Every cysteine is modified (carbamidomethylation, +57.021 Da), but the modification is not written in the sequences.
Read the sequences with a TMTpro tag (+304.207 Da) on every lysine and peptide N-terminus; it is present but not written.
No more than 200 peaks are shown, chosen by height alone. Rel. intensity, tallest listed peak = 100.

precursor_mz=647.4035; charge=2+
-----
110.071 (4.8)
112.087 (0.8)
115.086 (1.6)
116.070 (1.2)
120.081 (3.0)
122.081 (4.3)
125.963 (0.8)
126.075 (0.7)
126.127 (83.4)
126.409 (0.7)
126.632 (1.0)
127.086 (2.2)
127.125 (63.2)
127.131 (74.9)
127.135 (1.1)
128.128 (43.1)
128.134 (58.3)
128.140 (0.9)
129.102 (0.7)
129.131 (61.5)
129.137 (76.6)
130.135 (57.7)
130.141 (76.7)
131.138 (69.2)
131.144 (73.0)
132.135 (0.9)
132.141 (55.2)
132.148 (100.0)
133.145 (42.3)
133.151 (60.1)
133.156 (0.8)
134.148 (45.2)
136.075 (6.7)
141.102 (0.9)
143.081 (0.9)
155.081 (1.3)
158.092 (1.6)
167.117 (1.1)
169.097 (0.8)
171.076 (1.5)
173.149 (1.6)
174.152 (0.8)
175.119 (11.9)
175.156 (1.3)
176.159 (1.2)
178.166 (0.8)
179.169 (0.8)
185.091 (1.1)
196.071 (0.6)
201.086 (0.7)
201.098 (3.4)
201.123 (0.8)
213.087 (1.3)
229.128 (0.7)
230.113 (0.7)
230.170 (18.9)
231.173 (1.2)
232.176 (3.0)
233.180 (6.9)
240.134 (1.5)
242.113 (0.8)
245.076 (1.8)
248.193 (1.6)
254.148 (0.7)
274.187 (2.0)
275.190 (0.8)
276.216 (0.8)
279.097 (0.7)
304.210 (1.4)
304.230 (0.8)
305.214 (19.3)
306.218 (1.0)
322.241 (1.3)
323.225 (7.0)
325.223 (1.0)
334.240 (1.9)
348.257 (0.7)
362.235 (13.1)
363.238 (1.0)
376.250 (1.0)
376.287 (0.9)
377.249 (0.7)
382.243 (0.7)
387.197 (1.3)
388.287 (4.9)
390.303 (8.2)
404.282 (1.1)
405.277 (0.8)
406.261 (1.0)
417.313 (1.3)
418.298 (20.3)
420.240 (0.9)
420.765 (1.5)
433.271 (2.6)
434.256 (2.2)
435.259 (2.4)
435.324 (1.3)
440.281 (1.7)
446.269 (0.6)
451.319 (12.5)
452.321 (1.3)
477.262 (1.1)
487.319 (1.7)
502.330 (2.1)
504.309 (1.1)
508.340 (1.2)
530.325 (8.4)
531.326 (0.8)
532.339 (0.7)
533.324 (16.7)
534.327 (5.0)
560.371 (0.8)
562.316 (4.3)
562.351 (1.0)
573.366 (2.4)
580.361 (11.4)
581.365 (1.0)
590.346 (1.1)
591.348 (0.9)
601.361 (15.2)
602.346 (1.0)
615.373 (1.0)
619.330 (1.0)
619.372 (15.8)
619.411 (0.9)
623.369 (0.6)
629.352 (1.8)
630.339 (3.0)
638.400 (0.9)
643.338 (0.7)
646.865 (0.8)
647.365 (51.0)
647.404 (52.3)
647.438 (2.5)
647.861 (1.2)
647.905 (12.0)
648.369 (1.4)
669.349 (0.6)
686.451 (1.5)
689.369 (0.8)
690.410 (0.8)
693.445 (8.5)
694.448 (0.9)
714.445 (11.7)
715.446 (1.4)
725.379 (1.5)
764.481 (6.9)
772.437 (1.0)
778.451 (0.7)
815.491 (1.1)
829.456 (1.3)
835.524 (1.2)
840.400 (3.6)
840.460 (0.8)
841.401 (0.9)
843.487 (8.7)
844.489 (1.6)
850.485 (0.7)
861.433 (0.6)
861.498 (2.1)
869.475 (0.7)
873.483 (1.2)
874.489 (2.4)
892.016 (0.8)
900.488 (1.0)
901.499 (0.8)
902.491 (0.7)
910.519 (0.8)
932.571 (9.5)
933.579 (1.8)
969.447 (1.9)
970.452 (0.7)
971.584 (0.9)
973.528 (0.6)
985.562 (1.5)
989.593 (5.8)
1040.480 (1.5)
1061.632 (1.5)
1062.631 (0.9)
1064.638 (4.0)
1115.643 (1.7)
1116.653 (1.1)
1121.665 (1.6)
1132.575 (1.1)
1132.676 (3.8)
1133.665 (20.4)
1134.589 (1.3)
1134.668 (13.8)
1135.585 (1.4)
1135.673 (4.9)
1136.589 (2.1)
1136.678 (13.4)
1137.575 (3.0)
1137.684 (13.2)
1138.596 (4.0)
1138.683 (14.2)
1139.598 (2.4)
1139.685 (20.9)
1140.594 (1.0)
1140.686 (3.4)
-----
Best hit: GPAAIQ(+0.98)K
Match probability: 0.99
Next best: none in contention
Error: -1.9 ppm
Bond coverage: 6 of 6
Species: Homo sapiens
Measured neutral mass: 1292.792 Da
Order not fixed by the main ion series: none
Ions assigned:
ion	m/z
reporter	126.13
reporter	127.13
reporter	127.13
reporter	127.14
reporter	128.13
reporter	128.13
reporter	128.14
reporter	129.13
reporter	129.14
reporter	130.14
reporter	130.14
reporter	131.14
reporter	131.14
reporter	132.14
reporter	132.14
reporter	132.15
reporter	133.15
reporter	133.15
reporter	133.16
reporter	134.15
int PAA	240.13
intact tag	305.21
intact tag isotope	306.22
a1	334.24
b1	362.24
b1 isotope	363.24
y1	451.32
y1 isotope	452.32
a3	502.33
b3	530.33
b3 isotope	531.33
y2-H2O	562.35
a4	573.37
y2	580.36
y2 isotope	581.37
b4	601.36
p-H2O²⁺	638.40
p²⁺	647.40
p²⁺ isotope	647.91
a5	686.45
y3	693.45
y3 isotope	694.45
b5	714.45
b5 isotope	715.45
y4	764.48
a6	815.49
y5	835.52
b6	843.49
b6 isotope	844.49
y6	932.57
y6 isotope	933.58

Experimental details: Species sampled: Homo sapiens. Digestion was done with trypsin. Acquired on Orbitrap Exploris 480 with HCD.